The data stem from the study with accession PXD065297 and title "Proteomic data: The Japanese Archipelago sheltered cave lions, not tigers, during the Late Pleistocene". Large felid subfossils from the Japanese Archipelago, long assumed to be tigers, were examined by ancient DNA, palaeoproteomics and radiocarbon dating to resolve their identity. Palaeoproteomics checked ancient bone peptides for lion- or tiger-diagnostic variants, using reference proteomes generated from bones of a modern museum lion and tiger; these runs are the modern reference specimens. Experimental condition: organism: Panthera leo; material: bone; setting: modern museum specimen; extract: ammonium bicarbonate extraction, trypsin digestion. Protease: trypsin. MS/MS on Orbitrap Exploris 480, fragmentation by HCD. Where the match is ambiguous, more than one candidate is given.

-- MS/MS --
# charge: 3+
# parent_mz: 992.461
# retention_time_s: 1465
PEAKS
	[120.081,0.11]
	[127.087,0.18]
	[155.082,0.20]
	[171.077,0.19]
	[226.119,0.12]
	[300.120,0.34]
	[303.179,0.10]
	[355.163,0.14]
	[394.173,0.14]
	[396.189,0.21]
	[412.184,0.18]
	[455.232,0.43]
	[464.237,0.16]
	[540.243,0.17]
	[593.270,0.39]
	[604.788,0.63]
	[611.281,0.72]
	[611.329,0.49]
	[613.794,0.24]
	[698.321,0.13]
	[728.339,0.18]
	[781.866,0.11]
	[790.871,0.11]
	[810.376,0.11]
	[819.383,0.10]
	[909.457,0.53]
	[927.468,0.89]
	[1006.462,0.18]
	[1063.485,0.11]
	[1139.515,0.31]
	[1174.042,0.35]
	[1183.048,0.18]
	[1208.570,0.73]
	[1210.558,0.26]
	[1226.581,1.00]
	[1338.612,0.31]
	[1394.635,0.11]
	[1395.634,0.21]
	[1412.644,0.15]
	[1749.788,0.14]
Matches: {"GPP(ox)GASGAP(ox)GPQGFQGPAGEP(ox)GEP(ox)GQTGPAGAR": 0.30}
Peak assignments: 120.081 is imm(F) | 127.087 is a2 | 155.082 is b2 | 171.077 is int P(ox)G | 226.119 is int PQ | 300.120 is int GEP(ox) | 303.179 is y3 | 355.163 is int PAGE | 396.189 is b5 | 455.232 is y10-18^2 | 464.237 is y10^2 | 540.243 is b7 | 593.270 is b8-18 | 604.788 is y13-18^2 | 611.281 is b8 | 611.329 is y7-18 | 613.794 is y13^2 | 781.866 is y17-18^2 | 790.871 is y17^2 | 810.376 is y18-18^2 | 819.383 is y18^2 | 909.457 is y10-18 | 927.468 is y10 | 1006.462 is b12 | 1063.485 is b13 | 1174.042 is y25-18^2 | 1183.048 is y25^2 | 1208.570 is y13-18 | 1210.558 is b14 | 1226.581 is y13 | 1338.612 is b15 | 1394.635 is y15-18 | 1395.634 is b16 | 1412.644 is y15 | 1749.788 is b20